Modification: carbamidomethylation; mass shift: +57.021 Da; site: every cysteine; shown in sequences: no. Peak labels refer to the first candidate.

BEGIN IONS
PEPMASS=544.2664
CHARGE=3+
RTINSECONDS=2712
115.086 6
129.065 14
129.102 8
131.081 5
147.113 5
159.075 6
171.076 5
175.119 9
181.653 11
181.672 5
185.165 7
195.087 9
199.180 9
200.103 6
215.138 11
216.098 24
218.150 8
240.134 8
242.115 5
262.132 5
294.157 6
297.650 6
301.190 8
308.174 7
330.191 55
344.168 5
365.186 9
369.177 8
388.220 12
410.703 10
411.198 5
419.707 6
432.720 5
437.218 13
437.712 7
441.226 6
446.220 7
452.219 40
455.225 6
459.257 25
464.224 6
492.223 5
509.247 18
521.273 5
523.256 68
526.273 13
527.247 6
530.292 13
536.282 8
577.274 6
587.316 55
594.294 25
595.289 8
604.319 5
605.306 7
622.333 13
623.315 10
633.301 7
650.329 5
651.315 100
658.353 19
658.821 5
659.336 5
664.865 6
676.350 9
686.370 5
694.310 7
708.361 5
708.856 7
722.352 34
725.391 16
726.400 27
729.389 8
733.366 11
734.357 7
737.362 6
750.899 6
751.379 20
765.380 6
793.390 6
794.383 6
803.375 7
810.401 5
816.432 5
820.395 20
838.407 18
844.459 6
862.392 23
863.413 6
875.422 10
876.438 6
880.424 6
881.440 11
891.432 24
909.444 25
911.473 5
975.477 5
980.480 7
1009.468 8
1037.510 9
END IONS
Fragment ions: 147.113 (y1 +K), 218.150 (y2 +A), 365.186 (y3 +M(ox)), 452.219 (y4 +S), 523.256 (y5 +A), 262.132 (y5^2), 594.294 (y6 +A), 297.650 (y6^2), 651.315 (y7 +G), 722.352 (y8 +A), 793.390 (y9 +A), 880.424 (y10 +S), 1009.468 (y11 +E), 658.821 (y14^2 +GHL), 708.361 (y15^2 +V), 765.380 (y16^2 +N), 216.098 (b2 +TN), 509.247 (b5 +VGH), 622.333 (b6 +L), 751.379 (b7 +E), 838.407 (b8 +S), 419.707 (b8^2), 909.444 (b9 +A), 455.225 (b9^2), 980.480 (b10 +A), 1037.510 (b11 +G), 129.102 (y1-18), 301.190 (y3-64), 388.220 (y4-64), 459.257 (y5-64), 530.292 (y6-64), 577.274 (y6-17), 587.316 (y7-64), 633.301 (y7-18), 658.353 (y8-64), 729.389 (y9-64), 676.350 (y15-64^2), 492.223 (b5-17), 604.319 (b6-18), 605.306 (b6-17), 733.366 (b7-18), 734.357 (b7-17), 820.395 (b8-18), 410.703 (b8-18^2), 411.198 (b8-17^2), 891.432 (b9-18), 446.220 (b9-18^2), 129.065 (internal AG), 131.081 (internal SA-28), 159.075 (internal SA), 195.087 (internal GH), 200.103 (internal AAG), 294.157 (internal VGH), 308.174 (internal GHL), 437.218 (internal GHLE), 708.856 (y15^2 M+1)
Match: TNVGHLESAAGAASM(ox)AK
Certainty: high, 99%
Modifications: oxidation on M15; Formula: C66H111N21O25S; Precursor error: -0.4 ppm; Bond coverage: 15 of 16; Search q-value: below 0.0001; From protein: Polyketide synthase Pks13 (pks13, I6X8D2)

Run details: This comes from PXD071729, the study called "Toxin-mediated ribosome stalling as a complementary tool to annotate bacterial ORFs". The sample was prepared from Mycobacterium tuberculosis H37Rv. Peptides were generated by digestion with trypsin. Analysis was carried out on Orbitrap Eclipse.